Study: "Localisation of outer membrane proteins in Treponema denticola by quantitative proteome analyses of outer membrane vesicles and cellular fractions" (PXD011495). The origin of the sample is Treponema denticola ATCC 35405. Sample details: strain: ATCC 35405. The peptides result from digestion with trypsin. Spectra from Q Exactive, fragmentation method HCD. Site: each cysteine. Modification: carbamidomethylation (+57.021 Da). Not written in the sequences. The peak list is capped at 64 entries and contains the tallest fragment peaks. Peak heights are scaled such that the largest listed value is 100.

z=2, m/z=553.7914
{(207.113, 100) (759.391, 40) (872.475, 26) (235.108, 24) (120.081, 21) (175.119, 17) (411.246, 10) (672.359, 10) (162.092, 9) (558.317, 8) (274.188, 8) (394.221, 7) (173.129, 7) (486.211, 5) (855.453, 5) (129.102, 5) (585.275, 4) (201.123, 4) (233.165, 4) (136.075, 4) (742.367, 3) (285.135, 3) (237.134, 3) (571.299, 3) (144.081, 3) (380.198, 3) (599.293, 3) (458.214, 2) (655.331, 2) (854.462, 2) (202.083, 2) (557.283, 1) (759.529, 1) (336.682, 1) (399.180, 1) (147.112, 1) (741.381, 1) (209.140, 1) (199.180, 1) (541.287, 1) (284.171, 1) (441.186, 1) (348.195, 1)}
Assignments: 175.119 -> y1 +R | 274.188 -> y2 +V | 411.246 -> y3 +H | 558.317 -> y4 +F | 672.359 -> y5 +N | 336.682 -> y5 2+ | 759.391 -> y6 +S | 380.198 -> y6 2+ | 872.475 -> y7 +L | 235.108 -> b2 +SF | 348.195 -> b3 +L | 394.221 -> y3-NH3 | 541.287 -> y4-NH3 | 655.331 -> y5-NH3 | 741.381 -> y6-H2O | 742.367 -> y6-NH3 | 854.462 -> y7-H2O | 855.453 -> y7-NH3 | 207.113 -> a2 | 173.129 -> int. LS-CO | 201.123 -> int. LS | 202.083 -> int. SN | 209.140 -> int. HV-CO | 237.134 -> int. HV | 285.135 -> int. FH | 399.180 -> int. NFH | 486.211 -> int. SNFH | 120.081 -> immonium F
Top hit: SFLSNFHVR (almost certain)
PTMs: none
Theoretical neutral mass: 1105.5669 Da
Precursor mass error: +1.2 ppm
Backbone bonds with an ion: 7 of 8
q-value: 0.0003
Source protein: Pyruvate, phosphate dikinase (TDE_0844, Q73PF5)
Residues: 518-526
Protein's organism: Treponema denticola
Precursor neutral mass: 1105.568 Da
Residues whose order the peaks leave open: S1-F2